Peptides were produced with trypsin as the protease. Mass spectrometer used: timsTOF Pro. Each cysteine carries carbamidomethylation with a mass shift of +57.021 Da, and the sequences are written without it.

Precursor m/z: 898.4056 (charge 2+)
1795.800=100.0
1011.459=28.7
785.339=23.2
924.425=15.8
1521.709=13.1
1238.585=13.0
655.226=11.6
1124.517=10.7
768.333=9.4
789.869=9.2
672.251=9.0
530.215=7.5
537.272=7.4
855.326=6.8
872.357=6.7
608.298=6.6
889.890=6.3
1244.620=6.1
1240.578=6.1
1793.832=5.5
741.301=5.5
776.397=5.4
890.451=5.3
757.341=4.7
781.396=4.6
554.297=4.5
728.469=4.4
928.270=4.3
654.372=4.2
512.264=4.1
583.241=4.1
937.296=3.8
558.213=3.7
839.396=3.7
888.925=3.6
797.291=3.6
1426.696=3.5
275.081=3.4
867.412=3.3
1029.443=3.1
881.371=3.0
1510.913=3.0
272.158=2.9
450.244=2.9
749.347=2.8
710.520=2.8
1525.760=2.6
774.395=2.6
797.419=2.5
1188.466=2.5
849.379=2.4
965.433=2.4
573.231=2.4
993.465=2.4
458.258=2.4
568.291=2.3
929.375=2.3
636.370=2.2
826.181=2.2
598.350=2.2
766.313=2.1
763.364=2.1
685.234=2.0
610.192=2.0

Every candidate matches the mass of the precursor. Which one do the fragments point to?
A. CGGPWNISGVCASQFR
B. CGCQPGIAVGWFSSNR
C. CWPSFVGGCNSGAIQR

A
How many b and y ions does each candidate match? 15 for A, 2 for B and 0 for C.

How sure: 0.99
Peak identities: b3 (275.08) | y3 (450.24) | a5 (530.22) | y4 (537.27) | b5 (558.21) | y5 (608.30) | b6-NH3 (655.23) | b6 (672.25) | a7 (757.34) | y6 (768.33) | b7 (785.34) | y14(2+) (789.87) | b8-NH3 (855.33) | y7 (867.41) | b8 (872.36) | precursor-NH3(2+) (889.89) | y8 (924.43) | b9 (929.38) | y9-H2O (993.47) | y9 (1011.46) | b11 (1188.47) | y11 (1238.59) | y13 (1521.71)